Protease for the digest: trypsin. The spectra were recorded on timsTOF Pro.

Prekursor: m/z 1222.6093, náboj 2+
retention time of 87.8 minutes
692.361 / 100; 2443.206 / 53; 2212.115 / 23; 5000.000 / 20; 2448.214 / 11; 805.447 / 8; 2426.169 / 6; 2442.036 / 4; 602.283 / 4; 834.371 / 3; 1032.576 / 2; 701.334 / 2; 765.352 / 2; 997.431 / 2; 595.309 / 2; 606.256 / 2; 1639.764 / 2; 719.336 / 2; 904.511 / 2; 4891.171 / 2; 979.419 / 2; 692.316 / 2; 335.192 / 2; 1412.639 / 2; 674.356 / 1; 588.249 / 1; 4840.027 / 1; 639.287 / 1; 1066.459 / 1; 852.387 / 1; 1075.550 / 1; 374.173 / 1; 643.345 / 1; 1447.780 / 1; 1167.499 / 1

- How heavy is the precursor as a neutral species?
  The expression (m/z − 1.00728) × 2 evaluates to 2443.204 Da.

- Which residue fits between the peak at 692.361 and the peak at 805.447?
  Observed 113.086, residue mass 113.084, matched to leucine or isoleucine (L/I).

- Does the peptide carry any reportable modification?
  Negative.

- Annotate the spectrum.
  335.192 y3, 595.309 y5, 692.361 y6, 805.447 y7, 904.511 y8, 1032.576 y9, 1447.780 y13, 2212.115 y19, 606.256 b5, 719.336 b6, 834.371 b7, 997.431 b8, 1412.639 b12, 1639.764 b14, 674.356 y6-H2O, 588.249 b5-H2O, 701.334 b6-H2O, 979.419 b8-H2O, 1066.459 b9-H2O, 1167.499 b10-H2O, 374.173 internal-PFE, 602.283 internal-PFELD

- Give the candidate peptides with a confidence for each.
  TMPFELDYSTNIQVIPPYTSK - confident, 99%

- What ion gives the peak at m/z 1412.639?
  Assignment for m/z 1412.639: b12, i.e. the first 12 residues (TMPFELDYSTNI), charge 1+.